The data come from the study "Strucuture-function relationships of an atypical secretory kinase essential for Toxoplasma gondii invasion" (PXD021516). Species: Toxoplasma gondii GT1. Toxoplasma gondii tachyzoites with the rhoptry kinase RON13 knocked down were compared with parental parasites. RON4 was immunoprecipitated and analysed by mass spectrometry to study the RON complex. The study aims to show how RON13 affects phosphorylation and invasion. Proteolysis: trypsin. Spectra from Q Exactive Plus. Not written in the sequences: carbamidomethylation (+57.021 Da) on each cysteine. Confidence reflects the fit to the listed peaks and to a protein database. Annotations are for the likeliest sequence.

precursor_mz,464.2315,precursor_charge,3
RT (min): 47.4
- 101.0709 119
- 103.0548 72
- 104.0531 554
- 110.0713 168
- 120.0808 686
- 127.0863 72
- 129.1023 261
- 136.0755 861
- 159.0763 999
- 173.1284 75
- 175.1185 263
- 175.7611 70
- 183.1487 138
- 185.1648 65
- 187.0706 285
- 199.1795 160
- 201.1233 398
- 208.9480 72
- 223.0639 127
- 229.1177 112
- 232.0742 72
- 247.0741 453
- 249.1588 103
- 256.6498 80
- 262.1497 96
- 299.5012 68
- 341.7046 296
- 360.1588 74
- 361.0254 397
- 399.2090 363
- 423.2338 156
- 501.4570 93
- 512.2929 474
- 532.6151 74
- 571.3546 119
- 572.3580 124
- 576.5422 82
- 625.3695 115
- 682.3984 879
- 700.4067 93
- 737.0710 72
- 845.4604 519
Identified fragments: 175.1185 y(1), 262.1497 y(2), 399.2090 y(3), 512.2929 y(4), 256.6498 y(4)++, 682.3984 y(6), 341.7046 y(6)++, 845.4604 y(7), 423.2338 y(7)++, 187.0706 b(2), 159.0763 a(2), 201.1233 internal DL-CO, 229.1177 internal DL, 247.0741 internal MD, 360.1588 internal MDL, 104.0531 M immonium, 110.0713 H immonium, 136.0755 Y immonium
Interpretation: DAMDLYGLIHSR [firm]
Chemical formula: C60H95N17O19S | Calculated mass: 1389.6711 Da | Mass error: +1.1 ppm | Explained intensity: 68% | Cleavages seen: 7 of 11 | Observed mass: 1389.673 Da | Order not fixed by the main ion series: D1-A2, M3-L5, G7-L8